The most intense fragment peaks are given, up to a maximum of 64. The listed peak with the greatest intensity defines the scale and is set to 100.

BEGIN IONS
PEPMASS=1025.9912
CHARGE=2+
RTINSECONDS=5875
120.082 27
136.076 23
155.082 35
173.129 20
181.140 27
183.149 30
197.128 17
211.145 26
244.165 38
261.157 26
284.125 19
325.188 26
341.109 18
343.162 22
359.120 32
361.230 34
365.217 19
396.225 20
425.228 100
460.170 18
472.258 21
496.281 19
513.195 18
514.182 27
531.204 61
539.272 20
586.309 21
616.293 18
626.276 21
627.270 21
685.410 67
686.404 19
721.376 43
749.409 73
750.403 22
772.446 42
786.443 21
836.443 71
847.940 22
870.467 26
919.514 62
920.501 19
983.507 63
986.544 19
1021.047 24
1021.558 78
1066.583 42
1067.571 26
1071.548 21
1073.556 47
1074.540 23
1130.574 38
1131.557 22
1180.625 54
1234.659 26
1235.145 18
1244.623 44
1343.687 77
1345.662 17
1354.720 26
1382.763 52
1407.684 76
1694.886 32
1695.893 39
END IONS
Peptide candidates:
* ATENDIYNFFSPLNPM(ox)R(+6) [near certain]
Precursor error: +5.7 ppm | Explained intensity: 58% | Bonds covered: 10 of 16 | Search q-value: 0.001 | From protein: Heterogeneous nuclear ribonucleoprotein H2 (HNRNPH2, P55795) | Protein's organism: Homo sapiens | Residues the ladder does not order: A1-D5, P12-L13, P15-M16
Ion assignments: {"y3": 425.23, "y11-64": 1343.69, "y11": 1407.68, "y6": 749.41, "y7": 836.44, "y6-64": 685.41, "y8": 983.51, "y8-64": 919.51, "b5": 531.20, "y10-64": 1180.63, "y10": 1244.62, "y9-64": 1066.58, "y7-64": 772.45, "y9": 1130.57, "b2-18": 155.08, "y3-64": 361.23, "internal-END": 359.12, "b5-17": 514.18, "imm. F": 120.08, "y1": 181.14, "internal-PLN": 325.19, "imm. Y": 136.08, "internal-NDI": 343.16, "b6-17": 627.27, "b6-18": 626.28, "y4": 539.27, "b3-18": 284.13, "internal-TEND": 460.17, "b5-18": 513.20, "internal-END-18": 341.11}

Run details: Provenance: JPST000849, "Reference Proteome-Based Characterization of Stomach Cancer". This sample is of Homo sapiens origin. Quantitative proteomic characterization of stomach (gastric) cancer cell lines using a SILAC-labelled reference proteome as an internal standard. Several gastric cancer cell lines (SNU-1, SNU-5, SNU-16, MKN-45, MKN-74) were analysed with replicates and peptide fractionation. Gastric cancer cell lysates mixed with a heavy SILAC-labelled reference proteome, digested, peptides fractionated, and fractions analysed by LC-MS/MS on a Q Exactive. Experimental condition: strain: SNU-1; material: cells; health: stomach cancer; fraction: fraction 7. Peptides were produced with trypsin as the protease. MS2 spectra: HCD, acquired on Q Exactive.